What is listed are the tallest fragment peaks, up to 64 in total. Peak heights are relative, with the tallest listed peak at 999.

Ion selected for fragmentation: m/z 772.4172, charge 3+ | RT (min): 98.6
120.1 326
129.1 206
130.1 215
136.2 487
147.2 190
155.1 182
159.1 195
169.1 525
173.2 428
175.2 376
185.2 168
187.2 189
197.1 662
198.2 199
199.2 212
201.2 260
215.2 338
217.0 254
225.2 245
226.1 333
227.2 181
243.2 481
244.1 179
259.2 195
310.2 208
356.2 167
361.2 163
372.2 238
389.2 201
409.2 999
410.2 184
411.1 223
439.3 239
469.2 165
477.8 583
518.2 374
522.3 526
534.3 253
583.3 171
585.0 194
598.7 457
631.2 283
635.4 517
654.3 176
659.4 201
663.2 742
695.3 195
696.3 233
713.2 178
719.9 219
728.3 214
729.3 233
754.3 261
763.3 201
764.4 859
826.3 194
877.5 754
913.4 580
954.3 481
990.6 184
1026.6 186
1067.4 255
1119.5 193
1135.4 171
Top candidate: TTNTH[Carbamidomethyl]TLQIEEILELLPHR
Estimated probability: 45%
Competing matches: [Carbamidomethyl]-TTNTHTLQIEEILELLPHR - 40%
The site of the modification is ambiguous.
Fragment assignments for the leading candidate:
175.2	y1
409.2	y3
522.3	y4
635.4	y5
764.4	y6
877.5	y7
439.3	y7^2
990.6	y8
1119.5	y9
713.2	b6
826.3	b7
477.8	b8^2
1067.4	b9
534.3	b9^2
598.7	b10^2
663.2	b11^2
719.9	b12^2
695.3	b6-18
696.3	b6-17
654.3	b11-18^2
954.3	b16^2 or b8
410.2	y3 isotope

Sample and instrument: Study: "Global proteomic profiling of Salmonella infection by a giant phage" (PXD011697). Derived from Salmonella phage SPN3US. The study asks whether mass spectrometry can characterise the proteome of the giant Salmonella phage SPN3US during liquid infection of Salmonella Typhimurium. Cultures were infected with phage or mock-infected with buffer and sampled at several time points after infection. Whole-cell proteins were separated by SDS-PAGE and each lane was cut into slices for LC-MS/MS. Sample conditions: material: cells; medium: M9CA medium with glucose. The sample was digested using trypsin. Instrument = Orbitrap Fusion Lumos. Fragment masses are of low resolution, good to about 0.5 m/z.